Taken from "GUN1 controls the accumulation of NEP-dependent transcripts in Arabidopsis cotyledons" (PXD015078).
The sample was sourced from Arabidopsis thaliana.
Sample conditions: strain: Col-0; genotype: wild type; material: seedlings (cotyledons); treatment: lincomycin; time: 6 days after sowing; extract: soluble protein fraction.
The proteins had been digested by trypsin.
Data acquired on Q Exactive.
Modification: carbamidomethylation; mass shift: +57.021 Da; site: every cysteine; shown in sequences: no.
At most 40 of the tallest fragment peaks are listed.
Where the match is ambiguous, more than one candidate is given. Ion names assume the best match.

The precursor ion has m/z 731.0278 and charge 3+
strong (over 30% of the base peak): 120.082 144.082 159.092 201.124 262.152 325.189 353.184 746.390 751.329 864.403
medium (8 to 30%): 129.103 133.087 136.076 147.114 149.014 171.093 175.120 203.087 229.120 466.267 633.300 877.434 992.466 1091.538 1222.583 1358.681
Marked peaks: {"175.120": "y1", "262.152": "y2", "325.189": "a4", "353.184": "b4", "466.267": "b5", "751.329": "y7", "864.403": "y8", "992.466": "y9", "1091.538": "y10", "1222.583": "y11"}
Proposed peptides:
#1 (pyro)-QGALIAMAMVMVQISEASDSR, probability 90%
Modifications: cyclisation to pyroglutamate on the N-terminus
Monoisotopic mass: 2190.0483 Da
Matched intensity: 45%
Backbone bonds with an ion: 9 of 20
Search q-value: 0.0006
Precursor neutral mass: 2190.062 Da
Stretches of unproven order: Q1-L4, A6-V10, S15-D19